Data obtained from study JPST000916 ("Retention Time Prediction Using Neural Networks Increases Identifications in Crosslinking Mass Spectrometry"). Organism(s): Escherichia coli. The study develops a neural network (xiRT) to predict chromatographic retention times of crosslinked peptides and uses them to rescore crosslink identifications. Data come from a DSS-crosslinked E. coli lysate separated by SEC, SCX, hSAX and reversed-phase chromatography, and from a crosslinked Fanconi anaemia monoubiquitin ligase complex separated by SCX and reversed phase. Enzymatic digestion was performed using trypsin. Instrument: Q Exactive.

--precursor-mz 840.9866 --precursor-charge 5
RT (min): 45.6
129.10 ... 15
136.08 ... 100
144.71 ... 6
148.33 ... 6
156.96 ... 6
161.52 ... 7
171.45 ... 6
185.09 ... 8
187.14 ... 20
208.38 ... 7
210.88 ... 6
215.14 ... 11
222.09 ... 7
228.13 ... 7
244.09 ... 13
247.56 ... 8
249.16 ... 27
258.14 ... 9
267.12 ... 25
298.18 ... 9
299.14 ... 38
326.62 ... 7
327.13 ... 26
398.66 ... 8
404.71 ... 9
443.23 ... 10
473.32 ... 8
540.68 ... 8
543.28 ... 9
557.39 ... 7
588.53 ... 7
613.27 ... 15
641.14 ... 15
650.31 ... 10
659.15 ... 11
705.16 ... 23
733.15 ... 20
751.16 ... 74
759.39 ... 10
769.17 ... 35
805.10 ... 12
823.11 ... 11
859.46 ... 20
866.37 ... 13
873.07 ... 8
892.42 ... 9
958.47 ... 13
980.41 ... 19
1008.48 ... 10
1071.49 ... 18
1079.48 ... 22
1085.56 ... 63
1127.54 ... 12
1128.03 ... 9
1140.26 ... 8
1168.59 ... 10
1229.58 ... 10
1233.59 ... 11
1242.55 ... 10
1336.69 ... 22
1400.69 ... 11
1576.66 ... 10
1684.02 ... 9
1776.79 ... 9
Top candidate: MYGEKQENVYYYITTLNENYHM(ox)PAM(ox)PEGAEEGIRK
Assignment confidence: tentative, 60%
Fragment annotation: {"y1-H2O": 129.10, "immonium Y": 136.08, "a2": 267.12, "GEKQ internal": 443.23, "y4": 473.32, "y10++": 543.28, "b10-NH3++": 613.27, "y8": 859.46, "b7": 866.37, "b8": 980.41, "b9": 1079.48, "y10": 1085.56, "y11-CH4SO": 1168.59, "b10": 1242.55, "y13-CH4SO": 1336.69, "y13": 1400.69}